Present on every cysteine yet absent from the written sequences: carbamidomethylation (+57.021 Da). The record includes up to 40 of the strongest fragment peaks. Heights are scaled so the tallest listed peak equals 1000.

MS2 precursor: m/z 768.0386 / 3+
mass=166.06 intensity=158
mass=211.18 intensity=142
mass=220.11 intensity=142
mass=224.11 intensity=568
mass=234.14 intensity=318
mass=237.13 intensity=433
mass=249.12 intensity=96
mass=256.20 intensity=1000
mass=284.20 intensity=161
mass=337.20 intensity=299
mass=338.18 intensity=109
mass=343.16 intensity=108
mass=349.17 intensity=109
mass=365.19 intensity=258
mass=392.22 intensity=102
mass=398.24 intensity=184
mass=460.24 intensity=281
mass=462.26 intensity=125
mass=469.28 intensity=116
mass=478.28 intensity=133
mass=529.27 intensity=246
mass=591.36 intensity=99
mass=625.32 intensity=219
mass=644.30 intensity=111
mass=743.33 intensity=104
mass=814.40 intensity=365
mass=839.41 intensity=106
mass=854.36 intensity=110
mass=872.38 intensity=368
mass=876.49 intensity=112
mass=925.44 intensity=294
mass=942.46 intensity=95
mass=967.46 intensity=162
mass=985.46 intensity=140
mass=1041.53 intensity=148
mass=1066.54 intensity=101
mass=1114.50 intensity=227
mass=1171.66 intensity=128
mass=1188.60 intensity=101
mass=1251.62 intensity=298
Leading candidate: VHTFEEEIEFVQGLN[+0.9840]HSTGK
Confidence: 99%
Alternative assignments: none close
Modified residues: deamidation on N15
Precursor mass error: +1.1 ppm
Share of listed intensity explained: 36%
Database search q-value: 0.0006
From protein: Glycerophosphodiester phosphodiesterase, periplasmic (glpQ, P09394)
Location: 145-164
Measured neutral mass: 2301.094 Da
Stretches of unproven order: V1-H2, F4-E6, G13-L14, H16-K20
Marked peaks:
237.13  b2
338.18  b3
398.24  internal VQGL
529.27  y5
644.30  y6
743.33  b6
814.40  y8
854.36  b7-H2O
872.38  b7
925.44  y9-NH3
942.46  y9
985.46  b8
1041.53  y10
1114.50  b9
1188.60  y11

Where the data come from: Organism of origin: Escherichia coli. Enzyme used for proteolysis: trypsin. Mass spectrometer: Q Exactive. Fragmentation method: HCD.